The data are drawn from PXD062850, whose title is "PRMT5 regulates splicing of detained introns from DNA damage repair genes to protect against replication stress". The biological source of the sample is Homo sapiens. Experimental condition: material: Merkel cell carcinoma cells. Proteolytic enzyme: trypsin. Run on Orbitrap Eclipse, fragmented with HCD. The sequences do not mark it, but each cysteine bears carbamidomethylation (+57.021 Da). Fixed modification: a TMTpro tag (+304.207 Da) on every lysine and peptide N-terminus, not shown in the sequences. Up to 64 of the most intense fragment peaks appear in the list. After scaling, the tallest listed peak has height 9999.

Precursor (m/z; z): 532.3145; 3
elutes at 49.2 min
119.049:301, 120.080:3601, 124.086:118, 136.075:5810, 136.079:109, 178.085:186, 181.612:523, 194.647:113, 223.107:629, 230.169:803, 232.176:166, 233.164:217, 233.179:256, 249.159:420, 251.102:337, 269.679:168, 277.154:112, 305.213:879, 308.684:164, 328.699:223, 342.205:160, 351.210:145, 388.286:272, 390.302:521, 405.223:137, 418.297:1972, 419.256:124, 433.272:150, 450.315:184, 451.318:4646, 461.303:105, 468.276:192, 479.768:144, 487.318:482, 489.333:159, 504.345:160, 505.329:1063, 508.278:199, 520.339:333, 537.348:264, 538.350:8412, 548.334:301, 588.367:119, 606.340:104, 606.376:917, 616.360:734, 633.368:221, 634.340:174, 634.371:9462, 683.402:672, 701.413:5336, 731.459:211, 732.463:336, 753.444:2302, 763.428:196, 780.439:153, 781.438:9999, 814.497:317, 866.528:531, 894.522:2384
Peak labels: y(1) at 451.318 | y(2) at 538.350 | y(2)^2 at 269.679 | y(3) at 701.413 | y(3)^2 at 351.210 | y(4) at 814.497 | b(1) at 418.297 | b(2) at 505.329 | b(3) at 634.371 | b(4) at 781.438 | b(5) at 894.522 | y(2)-H2O at 520.339 | y(3)-H2O at 683.402 | y(3)-H2O^2 at 342.205 | b(2)-H2O at 487.318 | b(3)-H2O at 616.360 | b(4)-H2O at 763.428 | a(1) at 390.302 | a(3) at 606.376 | a(4) at 753.444 | a(5) at 866.528 | int. YS-CO at 223.107 | int. IY-CO at 249.159 | int. YS at 251.102 | int. IY at 277.154 | imm(F) at 120.080 | imm(Y) at 136.075 | intact tag at 305.213
ID: LSEFIYSK
Posterior probability: 99%
Alternatives: n/a
Modified residues: only the fixed ones
Elemental formula: C63[13C]14H121N11[15N]4O20
Mass error: -2.9 ppm
Bonds covered: 7 of 7
From protein: Protein TASOR (TASOR, Q9UK61)
Residues: 1061-1068
Protein's organism: Homo sapiens
Neutral mass: 1593.922 Da